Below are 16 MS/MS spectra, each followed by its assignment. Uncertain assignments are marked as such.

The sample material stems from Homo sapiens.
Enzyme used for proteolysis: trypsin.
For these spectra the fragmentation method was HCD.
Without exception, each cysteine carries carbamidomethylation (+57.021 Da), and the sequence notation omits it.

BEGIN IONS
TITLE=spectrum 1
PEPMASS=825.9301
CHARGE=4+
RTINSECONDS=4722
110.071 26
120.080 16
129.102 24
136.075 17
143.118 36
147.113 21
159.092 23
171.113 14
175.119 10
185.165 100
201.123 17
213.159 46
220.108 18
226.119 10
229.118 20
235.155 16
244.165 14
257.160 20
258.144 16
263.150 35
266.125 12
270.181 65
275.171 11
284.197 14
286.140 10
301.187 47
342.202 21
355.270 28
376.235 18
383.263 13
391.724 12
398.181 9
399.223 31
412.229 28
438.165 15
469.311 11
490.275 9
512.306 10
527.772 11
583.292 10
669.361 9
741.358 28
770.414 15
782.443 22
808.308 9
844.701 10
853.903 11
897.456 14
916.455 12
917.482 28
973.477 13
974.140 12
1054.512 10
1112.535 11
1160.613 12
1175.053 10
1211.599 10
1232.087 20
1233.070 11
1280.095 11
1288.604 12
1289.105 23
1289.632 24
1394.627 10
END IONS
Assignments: 147.11 (y1 +K), 275.17 (y2 +Q), 412.23 (y3 +H), 669.36 (y6 +SAV), 770.41 (y7 +T), 917.48 (y8 +F), 527.77 (y9^2 +H), 741.36 (y13^2), 1232.09 (y21^2), 213.16 (b2 +LV), 270.18 (b3 +G), 383.26 (b4 +I), 129.10 (y1-H2O), 257.16 (y2-H2O), 258.14 (y2-NH3), 583.29 (y10-NH3^2), 185.17 (a2), 355.27 (a4), 143.12 (internal GI-CO), 171.11 (internal GI), 201.12 (internal LD-CO), 226.12 (internal PQ), 229.12 (internal LD), 266.13 (internal QH), 284.20 (internal GIL), 342.20 (internal ILD), 399.22 (internal GILD), 110.07 (imm(H)), 120.08 (imm(F))
Possible identities:
#1 LVGILDILDEENRLPQPSDQHFTSAVHQK isolated at M+1 (highly likely, 90%)
Species: Homo sapiens

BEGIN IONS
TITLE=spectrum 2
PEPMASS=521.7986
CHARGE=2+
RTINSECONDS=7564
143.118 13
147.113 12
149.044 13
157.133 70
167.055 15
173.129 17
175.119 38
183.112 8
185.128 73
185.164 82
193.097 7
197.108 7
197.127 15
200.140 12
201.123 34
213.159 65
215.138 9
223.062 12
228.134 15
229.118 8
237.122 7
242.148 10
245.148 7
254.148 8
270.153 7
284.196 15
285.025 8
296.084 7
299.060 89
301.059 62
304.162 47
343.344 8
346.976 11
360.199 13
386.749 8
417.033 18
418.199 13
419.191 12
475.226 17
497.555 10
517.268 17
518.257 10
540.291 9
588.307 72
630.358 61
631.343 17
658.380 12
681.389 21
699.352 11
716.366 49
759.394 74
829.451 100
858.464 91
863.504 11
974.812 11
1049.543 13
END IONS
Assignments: 175.12 (y1 +R), 304.16 (y2 +E), 418.20 (y3 +N), 517.27 (y4 +V), 630.36 (y5 +L), 759.39 (y6 +Q[Deamidated]), 858.46 (y7 +V), 185.13 (b2 +AI), 284.20 (b3 +V), 157.13 (a2)
Possible identities:
#1 AIVQ[Deamidated]LVNER (about even, 55%)
#2 AIVQLVN[Deamidated]ER (about even, 45%)
Species: Homo sapiens

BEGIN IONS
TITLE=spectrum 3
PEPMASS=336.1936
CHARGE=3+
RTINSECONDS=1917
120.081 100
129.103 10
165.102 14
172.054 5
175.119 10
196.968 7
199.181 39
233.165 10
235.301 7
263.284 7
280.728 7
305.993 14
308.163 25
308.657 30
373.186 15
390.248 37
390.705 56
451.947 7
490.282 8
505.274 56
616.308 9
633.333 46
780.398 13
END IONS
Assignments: 175.12 (y1 +R), 390.25 (y3 +KS), 505.27 (y4 +D), 633.33 (y5 +Q), 780.40 (y6 +F), 390.71 (y6^2), 616.31 (y5-NH3), 308.16 (y5-H2O^2), 308.66 (y5-NH3^2), 199.18 (a2), 120.08 (imm(F))
Possible identities:
#1 LIFQDKSR (almost certain, 99%)
Species: Homo sapiens

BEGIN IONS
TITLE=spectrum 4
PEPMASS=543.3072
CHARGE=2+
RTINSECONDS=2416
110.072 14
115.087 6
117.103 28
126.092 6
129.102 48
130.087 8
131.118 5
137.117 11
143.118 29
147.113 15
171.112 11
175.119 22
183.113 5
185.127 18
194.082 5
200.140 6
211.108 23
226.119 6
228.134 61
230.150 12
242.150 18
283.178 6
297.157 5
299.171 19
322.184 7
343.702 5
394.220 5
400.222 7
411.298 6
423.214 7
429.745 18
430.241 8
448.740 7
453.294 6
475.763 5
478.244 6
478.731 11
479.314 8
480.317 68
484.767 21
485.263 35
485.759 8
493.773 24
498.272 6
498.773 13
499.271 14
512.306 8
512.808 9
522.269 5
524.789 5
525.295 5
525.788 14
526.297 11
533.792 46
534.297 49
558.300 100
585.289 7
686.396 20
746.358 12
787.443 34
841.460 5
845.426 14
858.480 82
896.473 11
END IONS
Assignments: 175.12 (y1 +R), 558.30 (y5), 686.40 (y6 +K), 343.70 (y6^2), 787.44 (y7 +T), 858.48 (y8 +A), 429.75 (y8^2), 493.77 (y9^2 +Q), 228.13 (b2 +VQ), 299.17 (b3 +A), 400.22 (b4 +T), 841.46 (y8-NH3), 484.77 (y9-H2O^2), 485.26 (y9-NH3^2), 211.11 (b2-NH3), 200.14 (a2), 534.30 (precursor-H2O^2), 226.12 (internal PQ), 230.15 (internal TK), 297.16 (internal PQA)
Possible identities:
#1 VQATKPQASR (almost certain, 99%)
Species: Homo sapiens

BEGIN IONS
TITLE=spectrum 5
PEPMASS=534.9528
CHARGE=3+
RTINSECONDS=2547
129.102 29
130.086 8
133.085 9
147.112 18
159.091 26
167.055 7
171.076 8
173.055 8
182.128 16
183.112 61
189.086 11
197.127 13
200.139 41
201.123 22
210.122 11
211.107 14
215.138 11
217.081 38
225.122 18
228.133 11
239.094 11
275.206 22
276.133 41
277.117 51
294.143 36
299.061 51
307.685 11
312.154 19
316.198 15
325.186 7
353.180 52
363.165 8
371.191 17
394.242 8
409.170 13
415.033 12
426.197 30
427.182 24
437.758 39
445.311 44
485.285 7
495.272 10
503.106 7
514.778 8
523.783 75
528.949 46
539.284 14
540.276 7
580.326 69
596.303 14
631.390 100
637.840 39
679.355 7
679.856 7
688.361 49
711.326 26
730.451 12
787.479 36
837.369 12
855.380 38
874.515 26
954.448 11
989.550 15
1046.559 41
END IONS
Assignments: 147.11 (y1 +K), 275.21 (y2 +K), 445.31 (y4 +GL), 631.39 (y5 +W), 316.20 (y5^2), 730.45 (y6 +V), 787.48 (y7 +G), 394.24 (y7^2), 874.52 (y8 +S), 437.76 (y8^2), 495.27 (y9^2 +D), 1046.56 (y10 +G), 523.78 (y10^2), 580.33 (y11^2 +L), 637.84 (y12^2 +D), 688.36 (y13^2 +T), 228.13 (b2 +QV), 129.10 (y1-H2O), 130.09 (y1-NH3), 307.69 (y5-NH3^2), 514.78 (y10-H2O^2), 679.36 (y13-H2O^2), 210.12 (b2-H2O), 211.11 (b2-NH3), 312.15 (b3-NH3), 426.20 (b4-H2O), 427.18 (b4-NH3), 539.28 (b5-H2O), 596.30 (b6-H2O), 711.33 (b7-H2O), 855.38 (b9-H2O), 954.45 (b10-H2O), 200.14 (a2), 528.95 (precursor-H2O^3), 173.06 (internal GD), 183.11 (internal VT-H2O), 189.09 (internal TD-CO), 201.12 (internal VT), 217.08 (internal TD), 485.29 (internal WGLK), 159.09 (imm(W)), 679.86 (y13-H2O^2+i)
Possible identities:
#1 QVTDLGDSGVWGLKK (almost certain, 99%)
Species: Homo sapiens

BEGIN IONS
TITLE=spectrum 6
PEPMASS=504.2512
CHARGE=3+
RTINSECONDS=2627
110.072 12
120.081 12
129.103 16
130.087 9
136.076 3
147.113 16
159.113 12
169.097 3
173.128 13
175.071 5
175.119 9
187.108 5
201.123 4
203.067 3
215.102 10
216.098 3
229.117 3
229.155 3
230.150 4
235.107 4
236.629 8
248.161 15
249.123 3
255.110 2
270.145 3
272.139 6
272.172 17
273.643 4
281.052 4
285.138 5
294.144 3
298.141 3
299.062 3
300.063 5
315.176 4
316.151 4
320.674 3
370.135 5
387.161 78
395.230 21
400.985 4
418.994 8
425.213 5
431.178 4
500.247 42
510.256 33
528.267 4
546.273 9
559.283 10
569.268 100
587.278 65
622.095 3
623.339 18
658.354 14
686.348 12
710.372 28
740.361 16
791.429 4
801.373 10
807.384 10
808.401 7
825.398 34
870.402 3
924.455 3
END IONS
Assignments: 147.11 (y1 +K), 248.16 (y2 +T), 395.23 (y3 +F), 510.26 (y4 +D), 623.34 (y5 +L), 710.37 (y6 +S), 825.40 (y7 +D), 272.14 (b2 +RD), 387.16 (b3 +D), 500.25 (b4 +I), 587.28 (b5 +S), 294.14 (b5^2), 686.35 (b6 +V), 801.37 (b7 +D), 129.10 (y1-H2O), 130.09 (y1-NH3), 230.15 (y2-H2O), 807.38 (y7-H2O), 255.11 (b2-NH3), 370.14 (b3-NH3), 569.27 (b5-H2O), 285.14 (b5-H2O^2), 870.40 (b8-H2O), 559.28 (a5), 658.35 (a6), 159.11 (internal SV-CO), 169.10 (internal SV-H2O), 173.13 (internal IS-CO), 175.07 (internal DS-CO), 187.11 (internal SV), 201.12 (internal IS), 203.07 (internal DS), 215.10 (internal VD), 229.12 (internal DI), 249.12 (internal FT), 298.14 (internal DIS-H2O), 316.15 (internal DIS), 431.18 (internal DDIS), 120.08 (imm(F))
Possible identities:
#1 RDDISVDSLDFTK (almost certain, 99%)
Species: Homo sapiens

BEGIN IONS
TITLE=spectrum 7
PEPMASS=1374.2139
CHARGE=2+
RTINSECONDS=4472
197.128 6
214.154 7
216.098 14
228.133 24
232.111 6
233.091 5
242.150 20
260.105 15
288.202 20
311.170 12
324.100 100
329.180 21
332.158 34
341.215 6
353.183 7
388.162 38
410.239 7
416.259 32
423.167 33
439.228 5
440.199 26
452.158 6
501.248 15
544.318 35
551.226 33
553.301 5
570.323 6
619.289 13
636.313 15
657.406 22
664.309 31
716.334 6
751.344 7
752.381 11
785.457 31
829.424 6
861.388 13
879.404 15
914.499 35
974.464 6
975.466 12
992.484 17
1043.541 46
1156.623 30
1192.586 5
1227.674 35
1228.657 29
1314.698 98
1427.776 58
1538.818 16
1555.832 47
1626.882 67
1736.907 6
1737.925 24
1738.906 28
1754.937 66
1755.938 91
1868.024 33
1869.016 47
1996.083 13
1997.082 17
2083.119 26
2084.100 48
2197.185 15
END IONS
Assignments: 288.20 (y2 +IR), 416.26 (y3 +Q), 544.32 (y4 +Q), 657.41 (y5 +L), 785.46 (y6 +Q), 914.50 (y7 +E), 1043.54 (y8 +E), 1156.62 (y9 +L), 1227.67 (y10 +A), 1314.70 (y11 +S), 1427.78 (y12 +I), 1555.83 (y13 +Q), 1626.88 (y14 +A), 1754.94 (y15 +Q), 1868.02 (y16 +I), 1996.08 (y17 +Q), 2083.12 (y18 +S), 324.10 (b2 +YC), 423.17 (b3 +V), 551.23 (b4 +Q), 664.31 (b5 +L), 751.34 (b6 +S), 879.40 (b7 +Q), 992.48 (b8 +I), 1538.82 (y13-NH3), 1736.91 (y15-H2O), 1737.93 (y15-NH3), 861.39 (b7-H2O), 974.46 (b8-H2O), 975.47 (b8-NH3), 636.31 (a5), 214.15 (internal QL-CO), 216.10 (internal SQ), 228.13 (internal VQ), 232.11 (internal CV-CO), 242.15 (internal QL), 260.11 (internal CV), 311.17 (internal QLS-H2O), 329.18 (internal QLS), 341.22 (internal VQL), 388.16 (internal CVQ), 501.25 (internal CVQL), 1755.94 (y15+i), 1869.02 (y16+i), 1997.08 (y17+i)
Possible identities:
#1 YCVQLSQIQAQISALEEQLQQIR isolated at M+1 (highly likely, 90%)
Species: Homo sapiens

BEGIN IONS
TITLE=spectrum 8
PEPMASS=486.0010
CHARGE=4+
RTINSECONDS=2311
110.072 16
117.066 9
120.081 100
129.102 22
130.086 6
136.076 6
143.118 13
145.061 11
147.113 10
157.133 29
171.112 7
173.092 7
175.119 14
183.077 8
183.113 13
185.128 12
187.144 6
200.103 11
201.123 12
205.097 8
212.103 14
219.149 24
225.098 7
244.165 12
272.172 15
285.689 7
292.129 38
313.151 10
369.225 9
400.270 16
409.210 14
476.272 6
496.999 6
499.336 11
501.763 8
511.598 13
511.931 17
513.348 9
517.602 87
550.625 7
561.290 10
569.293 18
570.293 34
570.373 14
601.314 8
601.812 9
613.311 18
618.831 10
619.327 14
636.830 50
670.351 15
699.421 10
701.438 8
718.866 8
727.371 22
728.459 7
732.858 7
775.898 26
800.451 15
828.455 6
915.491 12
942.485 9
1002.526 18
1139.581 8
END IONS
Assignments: 175.12 (y1 +R), 272.17 (y2 +P), 400.27 (y3 +K), 499.34 (y4 +V), 570.37 (y5 +A), 285.69 (y5^2), 699.42 (y6 +E), 828.46 (y7 +E), 915.49 (y8 +S), 1002.53 (y9 +S), 501.76 (y9^2), 1139.58 (y10 +H), 570.29 (y10^2), 670.35 (y12^2 +TV), 727.37 (y13^2 +N), 775.90 (y14^2 +P), 517.60 (y14^3), 550.63 (y15^3 +V), 145.06 (b2 +SG), 292.13 (b3 +F), 561.29 (y10-H2O^2), 718.87 (y13-NH3^2), 117.07 (a2), 143.12 (internal AV-CO), 171.11 (internal AV), 183.11 (internal TV-H2O), 201.12 (internal TV), 205.10 (internal GF), 212.10 (internal PN), 225.10 (internal HS), 313.15 (internal PNT), 110.07 (imm(H)), 120.08 (imm(F))
Possible identities:
#1 SGFVPNTVHSSEEAVKPR (almost certain, 99%)
Species: Homo sapiens

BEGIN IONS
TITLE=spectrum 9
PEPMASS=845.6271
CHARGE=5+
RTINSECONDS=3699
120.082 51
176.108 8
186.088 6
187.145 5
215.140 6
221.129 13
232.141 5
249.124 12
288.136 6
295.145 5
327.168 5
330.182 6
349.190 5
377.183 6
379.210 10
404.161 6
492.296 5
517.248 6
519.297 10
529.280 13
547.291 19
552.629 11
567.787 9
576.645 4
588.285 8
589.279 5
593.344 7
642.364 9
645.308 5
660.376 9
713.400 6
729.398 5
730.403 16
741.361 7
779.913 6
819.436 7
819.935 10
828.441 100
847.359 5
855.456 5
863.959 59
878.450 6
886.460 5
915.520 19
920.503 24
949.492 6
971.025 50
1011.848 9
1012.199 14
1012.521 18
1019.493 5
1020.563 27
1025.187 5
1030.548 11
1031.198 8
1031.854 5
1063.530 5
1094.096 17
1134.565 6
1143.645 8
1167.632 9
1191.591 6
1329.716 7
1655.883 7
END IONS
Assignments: 232.14 (y2 +GR), 379.21 (y3 +F), 492.30 (y4 +I), 593.34 (y5 +T), 730.40 (y6 +H), 915.52 (y8 +GK), 1030.55 (y9 +D), 1329.72 (y11 +WL), 779.91 (y13^2 +TQ), 1655.88 (y14 +P), 828.44 (y14^2), 552.63 (y14^3), 863.96 (y15^2 +A), 920.50 (y16^2 +L), 971.03 (y17^2 +T), 1020.56 (y18^2 +V), 1094.10 (y19^2 +F), 1167.63 (y20^2 +F), 1011.85 (y27^3), 249.12 (b2 +FT), 377.18 (b4 +GA), 547.29 (b6 +GI), 660.38 (b7 +L), 878.45 (b9 +AM[Oxidation]), 949.49 (b10 +A), 1063.53 (b11 +N), 1134.57 (b12 +A), 1191.59 (b13 +G), 819.44 (y14-H2O^2), 819.94 (y14-NH3^2), 288.14 (b3-H2O), 529.28 (b6-H2O), 642.36 (b7-H2O), 713.40 (b8-H2O), 221.13 (a2), 349.19 (a4), 519.30 (a6), 186.09 (internal AN), 187.15 (internal TL-CO), 215.14 (internal TL), 295.15 (internal FF), 327.17 (internal PTQ), 404.16 (internal AM[Oxidation]AN), 741.36 (internal PTQWLD), 120.08 (imm(F))
Possible identities:
#1 FTGAGILAM[Oxidation]ANAGPDTNGSQFFVTLAPTQWLDGKHTIFGR (almost certain, 99%)
Species: Homo sapiens

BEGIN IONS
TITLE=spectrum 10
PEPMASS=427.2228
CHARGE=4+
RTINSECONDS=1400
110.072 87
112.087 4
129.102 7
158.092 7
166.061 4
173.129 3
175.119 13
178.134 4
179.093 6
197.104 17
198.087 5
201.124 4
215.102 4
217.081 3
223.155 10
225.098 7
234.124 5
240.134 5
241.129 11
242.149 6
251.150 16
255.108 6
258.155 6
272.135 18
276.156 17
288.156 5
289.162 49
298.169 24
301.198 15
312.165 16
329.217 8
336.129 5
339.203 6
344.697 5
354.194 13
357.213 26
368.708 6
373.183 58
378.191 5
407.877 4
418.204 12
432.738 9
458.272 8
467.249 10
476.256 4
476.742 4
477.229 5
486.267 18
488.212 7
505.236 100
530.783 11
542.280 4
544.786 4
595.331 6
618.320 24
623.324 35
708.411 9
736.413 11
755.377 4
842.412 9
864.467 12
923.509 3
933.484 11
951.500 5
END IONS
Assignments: 175.12 (y1 +R), 289.16 (y2 +N), 418.20 (y3 +E), 505.24 (y4 +S), 618.32 (y5 +I), 755.38 (y6 +H), 378.19 (y6^2), 842.41 (y7 +S), 542.28 (y9^2 +IQ), 258.16 (b2 +TR), 373.18 (b3 +D), 486.27 (b4 +L), 623.32 (b5 +H), 312.17 (b5^2), 736.41 (b6 +I), 368.71 (b6^2), 864.47 (b7 +Q), 432.74 (b7^2), 951.50 (b8 +S), 476.26 (b8^2), 544.79 (b9^2 +H), 158.09 (y1-NH3), 272.14 (y2-NH3), 488.21 (y4-NH3), 477.23 (y8-NH3^2), 241.13 (b2-NH3), 933.48 (b8-H2O), 467.25 (b8-H2O^2), 458.27 (a4), 595.33 (a5), 708.41 (a6), 923.51 (a8), 173.13 (internal IS-CO), 197.10 (internal SH-CO), 201.12 (internal IS), 217.08 (internal SE), 223.16 (internal LH-CO), 225.10 (internal SH), 242.15 (internal IQ), 251.15 (internal LH), 110.07 (imm(H)), 112.09 (imm(R-NH3))
Possible identities:
#1 TRDLHIQSHISENR (almost certain, 99%)
Species: Homo sapiens

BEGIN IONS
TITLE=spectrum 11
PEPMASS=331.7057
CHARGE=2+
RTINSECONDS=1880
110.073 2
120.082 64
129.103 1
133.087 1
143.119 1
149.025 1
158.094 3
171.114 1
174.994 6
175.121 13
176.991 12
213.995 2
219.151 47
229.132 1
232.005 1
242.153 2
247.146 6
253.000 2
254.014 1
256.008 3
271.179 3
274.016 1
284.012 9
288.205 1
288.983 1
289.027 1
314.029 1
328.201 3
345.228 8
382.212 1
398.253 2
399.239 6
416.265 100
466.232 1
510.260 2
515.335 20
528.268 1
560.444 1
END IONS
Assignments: 175.12 (y1 +R), 288.21 (y2 +L), 345.23 (y3 +G), 416.27 (y4 +A), 515.34 (y5 +V), 247.15 (b2 +FV), 158.09 (y1-NH3), 271.18 (y2-NH3), 328.20 (y3-NH3), 398.25 (y4-H2O), 399.24 (y4-NH3), 229.13 (b2-H2O), 219.15 (a2), 143.12 (internal VA-CO), 171.11 (internal VA), 242.15 (internal AGL), 120.08 (imm(F))
Possible identities:
#1 FVAGLR (almost certain, 99%)
Species: Homo sapiens

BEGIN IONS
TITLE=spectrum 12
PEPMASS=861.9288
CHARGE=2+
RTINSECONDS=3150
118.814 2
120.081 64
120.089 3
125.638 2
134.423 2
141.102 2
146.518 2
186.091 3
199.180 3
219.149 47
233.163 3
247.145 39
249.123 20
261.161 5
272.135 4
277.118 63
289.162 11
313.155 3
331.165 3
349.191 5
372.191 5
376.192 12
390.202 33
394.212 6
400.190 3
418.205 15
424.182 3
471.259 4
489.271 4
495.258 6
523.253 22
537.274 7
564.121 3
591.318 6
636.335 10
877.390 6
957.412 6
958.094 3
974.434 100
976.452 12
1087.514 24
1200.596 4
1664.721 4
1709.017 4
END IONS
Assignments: 289.16 (y2 +NR), 418.21 (y3 +Q[Deamidated]), 877.39 (y7), 974.43 (y8 +P), 1087.51 (y9 +I), 1200.60 (y10 +I), 247.15 (b2 +FV), 394.21 (b3 +F), 523.25 (b4 +E), 636.34 (b5 +I), 272.14 (y2-NH3), 400.19 (y3-H2O), 957.41 (y8-NH3), 219.15 (a2), 495.26 (a4), 249.12 (internal FE-CO), 277.12 (internal FE), 372.19 (internal FEI-H2O), 390.20 (internal FEI), 489.27 (internal VFEI), 120.08 (imm(F))
Possible identities:
#1 FVFEIIPASWDQ[Deamidated]NR (almost certain, 98%)
Species: Homo sapiens

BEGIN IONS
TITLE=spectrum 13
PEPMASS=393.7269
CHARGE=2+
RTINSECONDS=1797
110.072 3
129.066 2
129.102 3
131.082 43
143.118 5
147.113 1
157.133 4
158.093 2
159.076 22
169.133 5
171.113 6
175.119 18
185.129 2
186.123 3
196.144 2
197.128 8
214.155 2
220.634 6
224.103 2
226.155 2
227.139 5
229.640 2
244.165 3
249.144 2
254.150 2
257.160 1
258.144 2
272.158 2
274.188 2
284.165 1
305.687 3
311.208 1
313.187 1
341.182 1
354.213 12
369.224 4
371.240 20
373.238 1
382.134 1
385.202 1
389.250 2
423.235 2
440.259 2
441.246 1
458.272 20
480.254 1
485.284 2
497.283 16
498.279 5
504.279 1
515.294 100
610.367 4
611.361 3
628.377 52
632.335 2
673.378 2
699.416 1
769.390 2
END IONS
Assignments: 175.12 (y1 +R), 274.19 (y2 +V), 371.24 (y3 +P), 458.27 (y4 +S), 229.64 (y4^2), 515.29 (y5 +G), 628.38 (y6 +L), 699.42 (y7 +A), 159.08 (b2 +SA), 272.16 (b3 +L), 158.09 (y1-NH3), 257.16 (y2-NH3), 354.21 (y3-NH3), 440.26 (y4-H2O), 441.25 (y4-NH3), 220.63 (y4-H2O^2), 497.28 (y5-H2O), 249.14 (y5-H2O^2), 610.37 (y6-H2O), 305.69 (y6-H2O^2), 254.15 (b3-H2O), 131.08 (a2), 244.17 (a3), 143.12 (internal LG-CO), 157.13 (internal AL-CO), 169.13 (internal PV-CO), 171.11 (internal LG), 185.13 (internal AL), 197.13 (internal PV), 258.14 (internal LGS), 341.18 (internal GSPV)
Possible identities:
#1 SALGSPVR (almost certain, 99%)
Species: Homo sapiens

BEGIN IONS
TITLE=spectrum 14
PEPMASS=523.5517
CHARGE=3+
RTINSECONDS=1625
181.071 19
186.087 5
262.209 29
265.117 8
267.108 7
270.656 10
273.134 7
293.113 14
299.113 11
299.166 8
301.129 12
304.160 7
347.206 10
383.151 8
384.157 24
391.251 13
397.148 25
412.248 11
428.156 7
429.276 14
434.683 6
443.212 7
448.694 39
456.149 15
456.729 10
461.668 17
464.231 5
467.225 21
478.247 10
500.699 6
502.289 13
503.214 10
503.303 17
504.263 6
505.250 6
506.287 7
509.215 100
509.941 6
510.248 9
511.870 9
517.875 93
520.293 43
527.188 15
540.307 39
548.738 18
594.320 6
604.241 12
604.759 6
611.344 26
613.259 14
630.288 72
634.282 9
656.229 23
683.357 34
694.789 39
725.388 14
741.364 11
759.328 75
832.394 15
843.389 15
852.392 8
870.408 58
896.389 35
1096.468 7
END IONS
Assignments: 304.16 (y2 +ER), 467.23 (y3 +Y), 630.29 (y4 +Y), 759.33 (y5 +E), 896.39 (y6 +H), 448.69 (y6^2), 1096.47 (y8 +AE), 548.74 (y8^2), 613.26 (y9^2 +E), 694.79 (y10^2 +Y), 181.07 (b1 +[Carbamyl]-H), 517.88 (precursor-NH3^3)
Possible identities:
#1 [Carbamyl]-HYEAEHEYYER (almost certain, 99%)
Species: Homo sapiens

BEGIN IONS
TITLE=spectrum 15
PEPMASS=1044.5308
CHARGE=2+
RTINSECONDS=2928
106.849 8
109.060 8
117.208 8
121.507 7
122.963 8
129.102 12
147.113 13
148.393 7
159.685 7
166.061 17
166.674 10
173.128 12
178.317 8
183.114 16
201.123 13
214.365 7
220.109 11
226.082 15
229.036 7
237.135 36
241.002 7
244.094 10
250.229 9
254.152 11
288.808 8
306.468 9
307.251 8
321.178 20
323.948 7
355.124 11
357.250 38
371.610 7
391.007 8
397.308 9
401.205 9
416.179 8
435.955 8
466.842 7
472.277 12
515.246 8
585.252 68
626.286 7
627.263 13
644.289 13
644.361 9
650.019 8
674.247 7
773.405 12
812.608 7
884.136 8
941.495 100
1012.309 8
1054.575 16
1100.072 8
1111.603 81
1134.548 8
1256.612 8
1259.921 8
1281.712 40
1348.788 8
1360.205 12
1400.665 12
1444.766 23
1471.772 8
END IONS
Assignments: 147.11 (y1 +K), 357.25 (y3 +PI), 472.28 (y4 +D), 644.36 (y6 +TA), 773.41 (y7 +Q[Deamidated]), 941.50 (y9 +PA), 1054.58 (y10 +L), 1111.60 (y11 +G), 1281.71 (y13 +GI), 1444.77 (y14 +Y), 201.12 (b2 +VT), 401.21 (b4 +AE), 515.25 (b5 +N), 644.29 (b6 +E), 129.10 (y1-H2O), 183.11 (b2-H2O), 254.15 (b3-H2O), 627.26 (b6-NH3), 173.13 (a2), 226.08 (internal EN-H2O), 244.09 (internal EN), 416.18 (internal TAEN), 585.25 (internal PAQ[Deamidated]TAD)
Possible identities:
#1 VTAENEYGIGLPAQ[Deamidated]TADPIK (almost certain, 99%)
Species: Homo sapiens

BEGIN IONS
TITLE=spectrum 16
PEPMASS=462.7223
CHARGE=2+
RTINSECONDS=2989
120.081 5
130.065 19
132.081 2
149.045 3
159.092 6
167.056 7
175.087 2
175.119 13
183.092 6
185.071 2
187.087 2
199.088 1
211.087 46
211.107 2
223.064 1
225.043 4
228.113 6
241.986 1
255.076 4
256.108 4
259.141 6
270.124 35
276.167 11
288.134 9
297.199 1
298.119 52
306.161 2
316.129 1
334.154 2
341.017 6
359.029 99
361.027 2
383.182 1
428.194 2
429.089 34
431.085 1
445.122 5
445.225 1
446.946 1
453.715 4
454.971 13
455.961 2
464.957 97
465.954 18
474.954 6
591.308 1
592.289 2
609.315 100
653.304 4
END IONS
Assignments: 175.12 (y1 +R), 276.17 (y2 +T), 609.32 (y4 +FW), 316.13 (b2 +[Acetyl]-SW), 259.14 (y2-NH3), 445.23 (y3-NH3), 591.31 (y4-H2O), 592.29 (y4-NH3), 298.12 (b2-H2O), 288.13 (a2), 453.72 (precursor-H2O^2), 120.08 (imm(F)), 159.09 (imm(W))
Possible identities:
#1 [Acetyl]-SWFWTR (highly likely, 85%)
#2 anything else (less likely, 15%)